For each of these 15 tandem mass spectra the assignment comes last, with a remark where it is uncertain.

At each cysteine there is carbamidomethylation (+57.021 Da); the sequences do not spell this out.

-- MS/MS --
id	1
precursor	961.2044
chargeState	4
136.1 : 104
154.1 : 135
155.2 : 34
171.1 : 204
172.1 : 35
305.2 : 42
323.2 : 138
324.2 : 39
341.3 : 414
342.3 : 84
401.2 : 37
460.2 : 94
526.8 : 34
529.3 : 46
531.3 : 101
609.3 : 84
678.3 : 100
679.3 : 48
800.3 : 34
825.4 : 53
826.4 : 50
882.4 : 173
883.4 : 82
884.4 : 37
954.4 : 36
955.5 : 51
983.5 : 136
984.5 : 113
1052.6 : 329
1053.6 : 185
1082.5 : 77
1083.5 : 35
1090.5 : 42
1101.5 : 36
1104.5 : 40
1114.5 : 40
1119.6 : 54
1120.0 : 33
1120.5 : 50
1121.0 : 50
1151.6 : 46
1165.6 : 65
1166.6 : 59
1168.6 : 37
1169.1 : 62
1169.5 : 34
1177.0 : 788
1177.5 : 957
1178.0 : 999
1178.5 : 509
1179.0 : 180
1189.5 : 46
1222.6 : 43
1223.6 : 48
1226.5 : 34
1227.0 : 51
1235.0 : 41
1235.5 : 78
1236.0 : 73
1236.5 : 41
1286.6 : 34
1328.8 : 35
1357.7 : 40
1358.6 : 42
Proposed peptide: DLGYTHIEM[Oxidation]LPVAEHPFDGSWGYQVTGFFAPTSR
Confidence: 90%
Explained peaks:
mz,ion
460.2,y4
531.3,y5 +A
678.3,y6 +F
825.4,y7 +F
882.4,y8 +G
983.5,y9 +T
1082.5,y10 +V
1052.6,y28+++
800.3,b7
1189.5,b10 +EM[Oxidation]L
1286.6,b11 +P
1235.0,b22++
1120.0,y20-H2O++
1357.7,a12
136.1,immonium Y
679.3,y6 isotope
883.4,y8 isotope
1083.5,y10 isotope

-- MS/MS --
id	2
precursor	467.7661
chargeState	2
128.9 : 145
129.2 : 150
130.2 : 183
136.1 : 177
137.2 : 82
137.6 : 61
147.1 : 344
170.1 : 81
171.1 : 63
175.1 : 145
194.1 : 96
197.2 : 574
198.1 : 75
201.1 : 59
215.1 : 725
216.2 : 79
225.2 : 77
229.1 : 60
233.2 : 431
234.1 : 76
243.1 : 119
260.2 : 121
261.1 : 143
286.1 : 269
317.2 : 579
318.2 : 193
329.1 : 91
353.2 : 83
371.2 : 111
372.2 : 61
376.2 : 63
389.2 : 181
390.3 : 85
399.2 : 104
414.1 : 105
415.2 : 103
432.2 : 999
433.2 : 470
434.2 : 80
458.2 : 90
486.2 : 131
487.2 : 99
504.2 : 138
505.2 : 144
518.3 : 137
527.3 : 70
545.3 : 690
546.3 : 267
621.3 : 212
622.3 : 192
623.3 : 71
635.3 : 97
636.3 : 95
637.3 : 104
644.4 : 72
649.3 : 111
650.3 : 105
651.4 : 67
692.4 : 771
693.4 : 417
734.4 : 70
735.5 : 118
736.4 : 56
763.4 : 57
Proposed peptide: EIFIDGLK
Confidence: 99%
Explained peaks:
mz,ion
147.1,y1 +K
260.2,y2 +L
317.2,y3 +G
432.2,y4 +D
545.3,y5 +I
692.4,y6 +F
243.1,b2 +EI
527.3,y5-H2O
225.2,b2-H2O
215.1,a2
546.3,y5 isotope
693.4,y6 isotope

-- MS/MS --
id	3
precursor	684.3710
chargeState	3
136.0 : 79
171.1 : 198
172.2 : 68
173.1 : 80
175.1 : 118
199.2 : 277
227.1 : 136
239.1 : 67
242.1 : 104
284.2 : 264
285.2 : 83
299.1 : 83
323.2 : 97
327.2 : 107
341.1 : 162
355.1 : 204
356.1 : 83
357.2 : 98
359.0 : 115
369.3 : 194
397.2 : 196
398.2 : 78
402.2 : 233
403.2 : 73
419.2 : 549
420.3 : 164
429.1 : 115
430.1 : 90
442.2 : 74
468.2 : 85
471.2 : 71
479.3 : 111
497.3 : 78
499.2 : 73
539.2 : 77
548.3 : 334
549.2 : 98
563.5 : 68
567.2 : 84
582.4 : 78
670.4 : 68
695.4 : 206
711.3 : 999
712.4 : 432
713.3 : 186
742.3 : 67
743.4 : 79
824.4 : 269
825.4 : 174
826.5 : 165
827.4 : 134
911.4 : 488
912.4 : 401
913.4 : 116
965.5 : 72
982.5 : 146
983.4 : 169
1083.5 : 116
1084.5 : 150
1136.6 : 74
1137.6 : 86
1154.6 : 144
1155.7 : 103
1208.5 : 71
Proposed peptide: ILGLLGQMAATASIYEPFR
Confidence: 99%
Explained peaks:
mz,ion
175.1,y1 +R
419.2,y3 +PF
548.3,y4 +E
711.3,y5 +Y
824.4,y6 +I
911.4,y7 +S
982.5,y8 +A
1083.5,y9 +T
1154.6,y10 +A
227.1,b2 +IL
284.2,b3 +G
397.2,b4 +L
567.2,b6 +LG
695.4,b7 +Q
402.2,y3-NH3
965.5,y8-NH3
1136.6,y10-H2O
1137.6,y10-NH3
1208.5,y11-NH3
199.2,a2
369.3,a4
136.0,immonium Y
403.2,y3-NH3 isotope
420.3,y3 isotope
549.2,y4 isotope
712.4,y5 isotope
825.4,y6 isotope
1155.7,y10 isotope

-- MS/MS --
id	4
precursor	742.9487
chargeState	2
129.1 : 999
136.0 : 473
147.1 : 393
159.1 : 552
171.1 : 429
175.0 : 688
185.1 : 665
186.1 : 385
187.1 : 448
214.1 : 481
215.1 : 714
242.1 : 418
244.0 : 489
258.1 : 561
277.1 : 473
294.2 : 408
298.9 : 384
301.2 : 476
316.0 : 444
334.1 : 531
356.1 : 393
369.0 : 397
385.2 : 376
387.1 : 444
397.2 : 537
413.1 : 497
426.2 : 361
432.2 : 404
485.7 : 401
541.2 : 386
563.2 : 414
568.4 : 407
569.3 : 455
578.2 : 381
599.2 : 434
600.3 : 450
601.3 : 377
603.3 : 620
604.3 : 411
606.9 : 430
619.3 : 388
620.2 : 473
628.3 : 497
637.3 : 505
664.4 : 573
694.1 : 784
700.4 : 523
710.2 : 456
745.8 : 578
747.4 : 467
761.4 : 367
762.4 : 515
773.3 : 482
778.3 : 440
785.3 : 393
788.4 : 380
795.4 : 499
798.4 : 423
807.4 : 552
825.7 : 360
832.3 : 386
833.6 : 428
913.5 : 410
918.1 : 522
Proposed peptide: KLIALDMGALIAGAK
Confidence: 85%
Runners-up: none of these (confidence 15%)
Explained peaks:
mz,ion
147.1,y1 +K
700.4,y8
242.1,b2 +KL
426.2,b4 +IA
785.3,b7 +LDM
913.5,b9 +GA
214.1,a2

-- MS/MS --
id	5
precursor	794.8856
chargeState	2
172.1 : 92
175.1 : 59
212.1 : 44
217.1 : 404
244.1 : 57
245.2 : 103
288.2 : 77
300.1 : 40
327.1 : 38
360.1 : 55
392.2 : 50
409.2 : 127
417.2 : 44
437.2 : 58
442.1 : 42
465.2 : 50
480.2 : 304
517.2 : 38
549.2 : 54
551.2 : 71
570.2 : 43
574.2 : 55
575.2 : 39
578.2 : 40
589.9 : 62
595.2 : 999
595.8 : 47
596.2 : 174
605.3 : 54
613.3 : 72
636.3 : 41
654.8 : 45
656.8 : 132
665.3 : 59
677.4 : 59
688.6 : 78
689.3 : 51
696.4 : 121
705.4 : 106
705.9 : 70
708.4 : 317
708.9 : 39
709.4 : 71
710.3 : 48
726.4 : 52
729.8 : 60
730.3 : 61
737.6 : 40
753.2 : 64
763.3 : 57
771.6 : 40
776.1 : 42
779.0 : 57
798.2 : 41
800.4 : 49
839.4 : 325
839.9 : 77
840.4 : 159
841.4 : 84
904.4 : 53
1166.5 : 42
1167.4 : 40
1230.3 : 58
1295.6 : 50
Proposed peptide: DPNDDKNIM[Oxidation]LEIR
Confidence: 90%
Explained peaks:
mz,ion
175.1,y1 +R
288.2,y2 +I
417.2,y3 +E
677.4,y5 +M[Oxidation]L
904.4,y7 +NI
327.1,b3 +DPN
442.1,b4 +D

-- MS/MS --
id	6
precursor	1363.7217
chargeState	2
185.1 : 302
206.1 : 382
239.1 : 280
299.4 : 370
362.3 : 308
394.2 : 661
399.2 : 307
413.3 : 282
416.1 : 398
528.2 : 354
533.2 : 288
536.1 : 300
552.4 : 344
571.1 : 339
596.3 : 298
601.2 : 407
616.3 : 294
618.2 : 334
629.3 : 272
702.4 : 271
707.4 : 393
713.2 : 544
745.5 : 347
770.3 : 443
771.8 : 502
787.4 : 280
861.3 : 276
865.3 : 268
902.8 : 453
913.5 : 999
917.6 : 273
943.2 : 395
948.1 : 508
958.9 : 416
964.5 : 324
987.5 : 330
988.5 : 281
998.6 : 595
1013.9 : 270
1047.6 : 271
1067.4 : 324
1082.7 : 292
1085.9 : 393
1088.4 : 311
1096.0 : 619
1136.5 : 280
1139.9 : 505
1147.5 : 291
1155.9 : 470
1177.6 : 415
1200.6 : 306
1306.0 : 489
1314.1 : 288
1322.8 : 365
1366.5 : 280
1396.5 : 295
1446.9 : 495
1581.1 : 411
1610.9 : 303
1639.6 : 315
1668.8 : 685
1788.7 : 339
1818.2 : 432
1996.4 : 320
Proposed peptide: LLALDIVSQYHSQEAALEAQQTAVK
Confidence: 60%
Runners-up: none of these (confidence 40%)
Explained peaks:
mz,ion
745.5,y7
987.5,y9 +LE
1610.9,y15
1668.8,b15

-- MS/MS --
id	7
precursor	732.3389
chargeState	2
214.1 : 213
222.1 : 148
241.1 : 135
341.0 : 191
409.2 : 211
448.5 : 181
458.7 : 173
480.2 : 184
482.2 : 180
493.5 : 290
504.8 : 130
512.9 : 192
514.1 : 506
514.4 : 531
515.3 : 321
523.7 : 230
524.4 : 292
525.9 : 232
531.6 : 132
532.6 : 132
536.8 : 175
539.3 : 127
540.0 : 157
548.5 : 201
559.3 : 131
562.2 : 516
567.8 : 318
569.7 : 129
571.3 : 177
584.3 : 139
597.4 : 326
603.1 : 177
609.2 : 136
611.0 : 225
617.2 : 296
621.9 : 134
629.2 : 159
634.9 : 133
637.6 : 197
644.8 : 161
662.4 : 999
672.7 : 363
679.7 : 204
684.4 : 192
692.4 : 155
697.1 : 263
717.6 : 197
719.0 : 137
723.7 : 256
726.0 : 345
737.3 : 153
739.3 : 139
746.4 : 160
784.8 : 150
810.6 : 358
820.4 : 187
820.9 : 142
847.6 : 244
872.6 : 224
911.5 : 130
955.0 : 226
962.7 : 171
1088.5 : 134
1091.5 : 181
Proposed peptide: VNCQDYGIPQNR
Confidence: 90%
Explained peaks:
mz,ion
514.4,y4
684.4,y6 +GI
847.6,y7 +Y
214.1,b2 +VN
617.2,b5 +CQD
820.4,b7-NH3

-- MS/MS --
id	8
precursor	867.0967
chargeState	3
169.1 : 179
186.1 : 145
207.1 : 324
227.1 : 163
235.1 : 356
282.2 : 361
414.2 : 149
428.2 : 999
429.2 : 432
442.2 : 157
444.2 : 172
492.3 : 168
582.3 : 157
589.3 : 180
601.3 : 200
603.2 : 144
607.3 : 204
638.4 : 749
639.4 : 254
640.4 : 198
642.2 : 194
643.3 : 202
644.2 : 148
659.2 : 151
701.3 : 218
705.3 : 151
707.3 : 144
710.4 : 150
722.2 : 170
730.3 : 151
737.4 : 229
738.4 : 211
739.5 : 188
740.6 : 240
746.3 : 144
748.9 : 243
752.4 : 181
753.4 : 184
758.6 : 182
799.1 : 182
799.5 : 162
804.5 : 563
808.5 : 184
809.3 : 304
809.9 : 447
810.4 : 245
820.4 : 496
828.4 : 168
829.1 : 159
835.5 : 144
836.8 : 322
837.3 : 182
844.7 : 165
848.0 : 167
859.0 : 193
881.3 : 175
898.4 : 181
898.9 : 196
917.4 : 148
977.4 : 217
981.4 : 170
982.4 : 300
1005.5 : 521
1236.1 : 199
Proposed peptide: AYVEGSDDPEVSLENQEVPLPAIK
Confidence: 90%
Explained peaks:
mz,ion
428.2,y4
638.4,y6 +PL
737.4,y7 +V
235.1,b2 +AY
607.3,b6
722.2,b7 +D
837.3,b8 +D
746.3,b14++
981.4,b18++
710.4,y13-H2O++
589.3,b6-H2O
207.1,a2
809.3,a8
639.4,y6 isotope

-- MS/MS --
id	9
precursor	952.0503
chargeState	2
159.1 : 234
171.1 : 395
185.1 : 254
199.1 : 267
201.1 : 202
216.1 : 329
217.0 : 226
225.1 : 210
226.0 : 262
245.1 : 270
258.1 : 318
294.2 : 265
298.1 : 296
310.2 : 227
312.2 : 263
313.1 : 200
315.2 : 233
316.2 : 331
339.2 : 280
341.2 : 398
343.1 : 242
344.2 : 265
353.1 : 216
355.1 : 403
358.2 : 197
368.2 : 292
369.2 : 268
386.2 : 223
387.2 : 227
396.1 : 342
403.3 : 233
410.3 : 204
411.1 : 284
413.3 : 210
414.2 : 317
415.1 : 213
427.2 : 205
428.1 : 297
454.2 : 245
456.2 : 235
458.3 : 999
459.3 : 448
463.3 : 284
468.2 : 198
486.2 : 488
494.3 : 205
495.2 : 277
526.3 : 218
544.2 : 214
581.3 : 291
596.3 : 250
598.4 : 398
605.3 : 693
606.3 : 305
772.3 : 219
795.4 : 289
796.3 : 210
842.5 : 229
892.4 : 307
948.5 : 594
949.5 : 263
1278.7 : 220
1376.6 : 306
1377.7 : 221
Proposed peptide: IGSVGIVESLPFVFPTLK
Confidence: 90%
Explained peaks:
mz,ion
458.3,y4
605.3,y5 +F
948.5,y8 +PFV
1376.6,y12
171.1,b2 +IG
258.1,b3 +S
414.2,b5 +VG
842.5,b9
343.1,y3-H2O
344.2,y3-NH3
339.2,b4-H2O
396.1,b5-H2O
386.2,a5
598.4,a7
606.3,y5 isotope
949.5,y8 isotope
1377.7,y12 isotope

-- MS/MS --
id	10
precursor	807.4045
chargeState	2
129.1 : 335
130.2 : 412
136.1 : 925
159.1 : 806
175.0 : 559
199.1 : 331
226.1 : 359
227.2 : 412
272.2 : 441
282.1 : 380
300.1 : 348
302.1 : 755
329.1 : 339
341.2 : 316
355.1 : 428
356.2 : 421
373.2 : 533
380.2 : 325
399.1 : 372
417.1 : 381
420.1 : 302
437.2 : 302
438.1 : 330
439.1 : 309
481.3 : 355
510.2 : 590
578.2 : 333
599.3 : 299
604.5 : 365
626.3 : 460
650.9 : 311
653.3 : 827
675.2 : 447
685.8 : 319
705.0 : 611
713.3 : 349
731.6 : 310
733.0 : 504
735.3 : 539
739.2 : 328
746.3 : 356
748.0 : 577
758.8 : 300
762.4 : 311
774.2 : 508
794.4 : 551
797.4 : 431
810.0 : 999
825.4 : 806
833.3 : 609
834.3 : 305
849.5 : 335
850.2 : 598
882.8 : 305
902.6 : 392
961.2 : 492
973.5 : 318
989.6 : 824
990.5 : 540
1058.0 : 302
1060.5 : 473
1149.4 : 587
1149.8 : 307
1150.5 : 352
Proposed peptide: SVDYCSGVFLLTPR
Confidence: 99%
Explained peaks:
mz,ion
175.0,y1 +R
272.2,y2 +P
373.2,y3 +T
599.3,y5 +LL
746.3,y6 +F
902.6,y8 +GV
989.6,y9 +S
302.1,b3 +SVD
159.1,a2
136.1,immonium Y
990.5,y9 isotope

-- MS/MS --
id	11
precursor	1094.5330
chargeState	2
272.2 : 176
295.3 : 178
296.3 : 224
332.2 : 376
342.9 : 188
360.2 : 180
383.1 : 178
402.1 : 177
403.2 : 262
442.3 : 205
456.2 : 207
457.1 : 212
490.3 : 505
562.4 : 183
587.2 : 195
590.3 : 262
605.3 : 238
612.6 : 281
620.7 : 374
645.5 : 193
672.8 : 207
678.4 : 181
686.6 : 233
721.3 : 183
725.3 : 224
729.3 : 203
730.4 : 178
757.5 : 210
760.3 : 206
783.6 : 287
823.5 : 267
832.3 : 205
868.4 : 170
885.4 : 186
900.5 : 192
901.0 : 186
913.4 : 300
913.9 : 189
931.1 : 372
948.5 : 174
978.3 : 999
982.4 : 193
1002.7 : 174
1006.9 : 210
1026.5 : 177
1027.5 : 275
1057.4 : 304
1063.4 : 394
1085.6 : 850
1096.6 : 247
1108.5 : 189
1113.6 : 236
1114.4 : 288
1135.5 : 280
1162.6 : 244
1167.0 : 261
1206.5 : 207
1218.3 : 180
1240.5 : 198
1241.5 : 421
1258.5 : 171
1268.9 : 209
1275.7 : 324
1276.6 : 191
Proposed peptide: KDTETSNHLVDMIVDSAGQK
Confidence: 90%
Explained peaks:
mz,ion
332.2,y3 +GQK
403.2,y4 +A
490.3,y5 +S
605.3,y6 +D
948.5,y9 +MIV
1063.4,y10 +D
1162.6,y11 +V
1275.7,y12 +L
913.4,b8
1026.5,b9 +L
1240.5,b11 +VD
620.7,b11++
456.2,b4-H2O
457.1,b4-NH3
1108.5,b10-NH3
885.4,a8
1085.6,precursor-H2O++
1276.6,y12 isotope

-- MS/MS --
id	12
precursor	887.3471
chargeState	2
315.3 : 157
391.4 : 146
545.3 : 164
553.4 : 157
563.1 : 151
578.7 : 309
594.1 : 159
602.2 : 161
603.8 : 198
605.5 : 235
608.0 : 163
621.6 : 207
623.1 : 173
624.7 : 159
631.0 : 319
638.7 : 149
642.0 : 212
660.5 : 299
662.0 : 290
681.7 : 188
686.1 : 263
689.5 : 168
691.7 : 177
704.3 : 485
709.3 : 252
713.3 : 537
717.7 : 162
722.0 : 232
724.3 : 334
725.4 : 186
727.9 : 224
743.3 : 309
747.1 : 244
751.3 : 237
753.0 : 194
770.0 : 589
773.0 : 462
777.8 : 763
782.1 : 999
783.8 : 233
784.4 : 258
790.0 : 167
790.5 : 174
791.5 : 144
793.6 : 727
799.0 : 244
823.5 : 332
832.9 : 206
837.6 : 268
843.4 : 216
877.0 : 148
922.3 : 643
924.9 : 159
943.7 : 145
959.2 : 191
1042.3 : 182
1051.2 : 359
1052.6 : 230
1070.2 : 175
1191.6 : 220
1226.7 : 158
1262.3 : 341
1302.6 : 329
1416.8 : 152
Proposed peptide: M[Oxidation]EMPGCSLCM[Oxidation]GNQAR
Confidence: 40%
Runners-up: MEM[Oxidation]PGCSLCM[Oxidation]GNQAR (confidence 20%); none of these (confidence 40%)
The doubt is over which residue is modified.
Explained peaks, taking the likeliest candidate:
mz,ion
545.3,y5
1052.6,y9
922.3,b8
704.3,b6-H2O

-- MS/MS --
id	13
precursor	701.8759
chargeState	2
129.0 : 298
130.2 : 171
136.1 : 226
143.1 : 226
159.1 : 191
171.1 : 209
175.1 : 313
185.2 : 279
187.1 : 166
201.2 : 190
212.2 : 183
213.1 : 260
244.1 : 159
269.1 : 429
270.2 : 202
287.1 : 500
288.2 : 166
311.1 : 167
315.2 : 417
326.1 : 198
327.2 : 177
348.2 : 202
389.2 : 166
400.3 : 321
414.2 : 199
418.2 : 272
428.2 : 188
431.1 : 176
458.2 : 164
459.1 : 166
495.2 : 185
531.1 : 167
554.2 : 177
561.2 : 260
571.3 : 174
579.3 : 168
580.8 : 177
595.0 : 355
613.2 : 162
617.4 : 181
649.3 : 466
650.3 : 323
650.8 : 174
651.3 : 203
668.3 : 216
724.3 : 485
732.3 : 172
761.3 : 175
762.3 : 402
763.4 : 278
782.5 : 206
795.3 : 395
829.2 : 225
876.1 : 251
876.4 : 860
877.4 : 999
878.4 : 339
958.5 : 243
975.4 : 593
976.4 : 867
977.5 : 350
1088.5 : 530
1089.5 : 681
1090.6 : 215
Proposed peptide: GSGIIVNISSGWGR
Confidence: 99%
Explained peaks:
mz,ion
175.1,y1 +R
418.2,y3 +WG
649.3,y6 +SSG
762.3,y7 +I
876.4,y8 +N
975.4,y9 +V
1088.5,y10 +I
315.2,b4
428.2,b5 +I
458.2,y4-NH3
958.5,y9-NH3
287.1,a4
159.1,immonium W

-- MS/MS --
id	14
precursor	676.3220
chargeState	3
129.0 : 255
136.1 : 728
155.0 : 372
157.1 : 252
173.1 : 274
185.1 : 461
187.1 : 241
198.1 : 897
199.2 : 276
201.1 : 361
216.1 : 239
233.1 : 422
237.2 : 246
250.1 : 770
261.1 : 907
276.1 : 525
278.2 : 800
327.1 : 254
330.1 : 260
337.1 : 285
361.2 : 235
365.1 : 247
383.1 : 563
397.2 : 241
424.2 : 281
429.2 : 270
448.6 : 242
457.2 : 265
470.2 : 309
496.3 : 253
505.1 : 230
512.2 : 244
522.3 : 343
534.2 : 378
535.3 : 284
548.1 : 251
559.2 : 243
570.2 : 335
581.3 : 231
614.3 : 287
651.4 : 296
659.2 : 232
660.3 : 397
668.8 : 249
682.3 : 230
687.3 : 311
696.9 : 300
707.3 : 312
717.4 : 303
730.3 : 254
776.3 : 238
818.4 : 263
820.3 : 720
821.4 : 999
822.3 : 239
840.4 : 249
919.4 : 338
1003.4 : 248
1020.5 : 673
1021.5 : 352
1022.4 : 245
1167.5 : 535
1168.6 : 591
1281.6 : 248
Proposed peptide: NYSPGLDLFTVNGDHSYK
Confidence: 90%
Explained peaks:
mz,ion
397.2,y3 +SYK
534.2,y4 +H
820.3,y7 +NGD
919.4,y8 +V
1020.5,y9 +T
1167.5,y10 +F
278.2,b2 +NY
365.1,b3 +S
129.0,y1-H2O
1003.4,y9-NH3
261.1,b2-NH3
614.3,b6-H2O
730.3,b7-NH3
250.1,a2
337.1,a3
136.1,immonium Y
1021.5,y9 isotope

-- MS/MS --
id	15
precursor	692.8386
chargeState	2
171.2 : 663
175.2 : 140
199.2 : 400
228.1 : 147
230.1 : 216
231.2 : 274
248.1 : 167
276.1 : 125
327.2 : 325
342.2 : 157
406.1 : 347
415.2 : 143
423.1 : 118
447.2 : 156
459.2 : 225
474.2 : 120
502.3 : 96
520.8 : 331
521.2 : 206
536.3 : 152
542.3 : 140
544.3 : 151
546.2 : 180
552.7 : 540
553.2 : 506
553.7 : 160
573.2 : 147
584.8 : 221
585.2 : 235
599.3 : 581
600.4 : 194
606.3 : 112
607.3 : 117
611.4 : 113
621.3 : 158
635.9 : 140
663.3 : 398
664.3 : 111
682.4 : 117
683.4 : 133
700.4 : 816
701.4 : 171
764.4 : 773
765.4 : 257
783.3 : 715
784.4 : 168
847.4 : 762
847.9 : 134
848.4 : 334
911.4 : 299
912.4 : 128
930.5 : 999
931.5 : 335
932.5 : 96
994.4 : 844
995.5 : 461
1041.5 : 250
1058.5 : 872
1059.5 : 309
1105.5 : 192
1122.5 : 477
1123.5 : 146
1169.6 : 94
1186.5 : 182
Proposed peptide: VVQFM[Oxidation]TGM[Oxidation]GNIR
Confidence: 99%
Explained peaks:
mz,ion
175.2,y1 +R
459.2,y4 +GNI
606.3,y5 +M[Oxidation]
663.3,y6 +G
764.4,y7 +T
911.4,y8 +M[Oxidation]
1058.5,y9 +F
1186.5,y10 +Q
199.2,b2 +VV
327.2,b3 +Q
474.2,b4 +F
621.3,b5 +M[Oxidation]
1041.5,y9-NH3
171.2,a2
664.3,y6 isotope
765.4,y7 isotope
912.4,y8 isotope
1059.5,y9 isotope

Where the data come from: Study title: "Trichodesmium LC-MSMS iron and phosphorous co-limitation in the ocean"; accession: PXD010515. Sample species: Trichodesmium erythraeum IMS101. Digestion: trypsin. MS instrument: Orbitrap Fusion. MS2 resolution: low (0.5 m/z tolerance).